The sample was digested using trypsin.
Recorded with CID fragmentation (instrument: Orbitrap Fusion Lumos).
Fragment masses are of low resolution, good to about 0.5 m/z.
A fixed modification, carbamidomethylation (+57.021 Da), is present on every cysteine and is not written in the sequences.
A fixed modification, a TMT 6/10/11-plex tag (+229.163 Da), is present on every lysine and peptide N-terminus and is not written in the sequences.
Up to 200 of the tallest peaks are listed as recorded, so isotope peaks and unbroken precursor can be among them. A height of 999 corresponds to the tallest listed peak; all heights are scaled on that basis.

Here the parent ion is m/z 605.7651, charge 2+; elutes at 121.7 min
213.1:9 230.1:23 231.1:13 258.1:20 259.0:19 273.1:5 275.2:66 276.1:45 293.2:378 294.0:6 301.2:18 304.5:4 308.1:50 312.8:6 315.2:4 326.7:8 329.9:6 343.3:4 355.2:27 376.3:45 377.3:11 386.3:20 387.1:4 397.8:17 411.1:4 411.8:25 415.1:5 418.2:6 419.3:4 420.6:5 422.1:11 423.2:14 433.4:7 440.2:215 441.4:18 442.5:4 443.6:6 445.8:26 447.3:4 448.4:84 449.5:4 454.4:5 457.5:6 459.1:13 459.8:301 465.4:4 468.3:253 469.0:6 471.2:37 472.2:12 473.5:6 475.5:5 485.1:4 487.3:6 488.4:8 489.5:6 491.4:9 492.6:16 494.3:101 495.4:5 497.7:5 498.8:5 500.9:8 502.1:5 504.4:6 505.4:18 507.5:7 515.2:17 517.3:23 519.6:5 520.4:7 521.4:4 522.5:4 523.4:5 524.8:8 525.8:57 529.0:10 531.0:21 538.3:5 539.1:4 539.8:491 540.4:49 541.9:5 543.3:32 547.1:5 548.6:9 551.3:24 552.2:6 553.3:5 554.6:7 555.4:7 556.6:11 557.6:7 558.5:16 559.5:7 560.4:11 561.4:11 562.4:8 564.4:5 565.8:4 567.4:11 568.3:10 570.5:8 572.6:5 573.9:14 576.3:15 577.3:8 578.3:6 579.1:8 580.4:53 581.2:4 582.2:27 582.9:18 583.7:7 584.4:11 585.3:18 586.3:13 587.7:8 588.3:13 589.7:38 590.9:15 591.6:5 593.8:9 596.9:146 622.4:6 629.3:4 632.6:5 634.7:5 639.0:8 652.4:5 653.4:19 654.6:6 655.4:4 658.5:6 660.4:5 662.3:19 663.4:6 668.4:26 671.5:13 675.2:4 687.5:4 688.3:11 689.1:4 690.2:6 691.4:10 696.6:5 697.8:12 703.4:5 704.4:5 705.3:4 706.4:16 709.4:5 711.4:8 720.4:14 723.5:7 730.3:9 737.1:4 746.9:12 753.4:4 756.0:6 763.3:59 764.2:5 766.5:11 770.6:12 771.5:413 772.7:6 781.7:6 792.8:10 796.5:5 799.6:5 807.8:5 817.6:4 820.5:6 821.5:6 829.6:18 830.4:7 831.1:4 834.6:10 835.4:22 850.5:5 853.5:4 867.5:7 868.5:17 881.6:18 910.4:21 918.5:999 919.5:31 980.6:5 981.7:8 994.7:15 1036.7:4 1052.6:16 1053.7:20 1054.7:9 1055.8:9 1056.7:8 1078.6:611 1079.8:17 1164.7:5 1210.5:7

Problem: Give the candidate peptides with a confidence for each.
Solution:
- AFCYFCN [secure]

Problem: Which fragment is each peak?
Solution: y2-H2O = 275.2; y2 = 293.2; y3 = 440.2; b2 = 448.4; b2 isotope = 449.5; a3 = 580.4; precursor-H2O++ = 596.9; y5 = 763.3; y5 isotope = 764.2; b4 = 771.5; y6 = 910.4; b5 = 918.5; b5 isotope = 919.5; b6 = 1078.6; b6 isotope = 1079.8

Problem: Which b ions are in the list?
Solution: b2, b4, b5 and b6.

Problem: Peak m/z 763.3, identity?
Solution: The peak at m/z 763.3 comes from y5, that is, the last 5 residues (CYFCN), charge 1+.